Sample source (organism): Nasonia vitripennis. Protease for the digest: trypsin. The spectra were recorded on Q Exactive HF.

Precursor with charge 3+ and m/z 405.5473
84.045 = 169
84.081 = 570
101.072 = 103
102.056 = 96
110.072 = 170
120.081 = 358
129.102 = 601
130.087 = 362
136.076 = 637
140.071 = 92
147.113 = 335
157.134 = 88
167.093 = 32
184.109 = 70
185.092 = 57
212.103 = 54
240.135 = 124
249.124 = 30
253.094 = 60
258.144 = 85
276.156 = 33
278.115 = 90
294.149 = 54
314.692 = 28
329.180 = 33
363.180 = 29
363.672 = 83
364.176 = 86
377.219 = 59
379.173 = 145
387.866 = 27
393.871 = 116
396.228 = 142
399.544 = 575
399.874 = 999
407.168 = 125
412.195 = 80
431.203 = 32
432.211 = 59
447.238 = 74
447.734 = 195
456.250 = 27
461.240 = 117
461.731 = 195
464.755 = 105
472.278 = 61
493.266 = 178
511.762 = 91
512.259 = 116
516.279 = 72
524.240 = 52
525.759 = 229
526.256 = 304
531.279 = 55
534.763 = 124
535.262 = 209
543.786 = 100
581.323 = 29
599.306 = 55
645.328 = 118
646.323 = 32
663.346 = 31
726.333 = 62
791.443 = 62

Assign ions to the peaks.
- 399.87: parent-NH3+++
- 136.08: imm. Y
- 129.10: y1-H2O
- 399.54: parent-H2O+++
- 84.08: imm. K-NH3
- 130.09: y1-NH3
- 147.11: y1
- 526.26: b9-NH3++
- 525.76: b9-H2O++
- 461.73: b8-NH3++
- 493.27: y8++
- 110.07: imm. H
- 84.05: imm. E-H2O
- 396.23: y6++
- 407.17: b4-NH3
- 534.76: b9++
- 461.24: b8-H2O++
- 464.76: y7++
- 101.07: a1
- 543.79: y9++
- 102.06: imm. E
- 258.14: y2-H2O
- 363.67: b6-NH3++
- 412.20: b7-NH3++
- 726.33: b6-NH3
- 791.44: y6
- 472.28: y4
- 212.10: b2-H2O
- 276.16: y2
- 329.18: y8+++
- 363.18: b6-H2O++
- 314.69: y5++

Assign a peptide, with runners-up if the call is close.
QTGHYRPVEK
Assignment confidence: 0.99